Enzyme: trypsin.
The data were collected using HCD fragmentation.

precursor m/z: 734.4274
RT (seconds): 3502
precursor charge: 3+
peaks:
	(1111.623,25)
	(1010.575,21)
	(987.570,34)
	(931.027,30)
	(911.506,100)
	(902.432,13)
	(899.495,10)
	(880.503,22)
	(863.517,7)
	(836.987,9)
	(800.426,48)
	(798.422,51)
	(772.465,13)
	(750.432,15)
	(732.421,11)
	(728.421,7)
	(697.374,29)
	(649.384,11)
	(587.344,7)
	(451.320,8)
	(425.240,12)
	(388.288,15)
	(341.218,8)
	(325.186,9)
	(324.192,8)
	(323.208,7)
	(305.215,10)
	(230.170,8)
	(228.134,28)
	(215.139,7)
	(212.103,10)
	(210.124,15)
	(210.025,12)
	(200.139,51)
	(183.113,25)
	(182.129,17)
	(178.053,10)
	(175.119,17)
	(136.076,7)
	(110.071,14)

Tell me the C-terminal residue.
It is arginine (R).

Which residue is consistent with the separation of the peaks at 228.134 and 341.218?
Difference 113.084, in line with leucine or isoleucine (L/I) (residue mass 113.084).

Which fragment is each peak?
| m/z | ion |
|---|---|
| 175.119 | y1 +R |
| 697.374 | y7 |
| 798.422 | y8 +T |
| 911.506 | y9 +L |
| 1010.575 | y10 +V |
| 1111.623 | y11 +T |
| 772.465 | y12(2+) +K(+304.21) |
| 836.987 | y13(2+) +E |
| 880.503 | y14(2+) +S |
| 931.027 | y15(2+) +T |
| 987.570 | y16(2+) +L |
| 228.134 | b2 +QV |
| 341.218 | b3 +L |
| 210.124 | b2-H2O |
| 323.208 | b3-H2O |
| 324.192 | b3-NH3 |
| 425.240 | b4-NH3 |
| 587.344 | b8-H2O(2+) |
| 200.139 | a2 |
| 728.421 | p-H2O(3+) |
| 215.139 | int LT |
| 649.384 | int SEK(+304.21) |
| 750.432 | int TSEK(+304.21) |
| 110.071 | imm(H) |
| 305.215 | tag ion |

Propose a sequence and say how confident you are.
QVLTSEK(+304.21)TVLTGASGHLR [secure, 99%]

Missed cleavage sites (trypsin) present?
1: after K7.

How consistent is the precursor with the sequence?
Compared with the calculated m/z (734.4239), the error amounts to +4.7 ppm.

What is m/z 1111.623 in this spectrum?
m/z 1111.623 represents y11, namely the last 11 residues (TVLTGASGHLR), charge 1+.

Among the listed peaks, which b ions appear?
b2 and b3.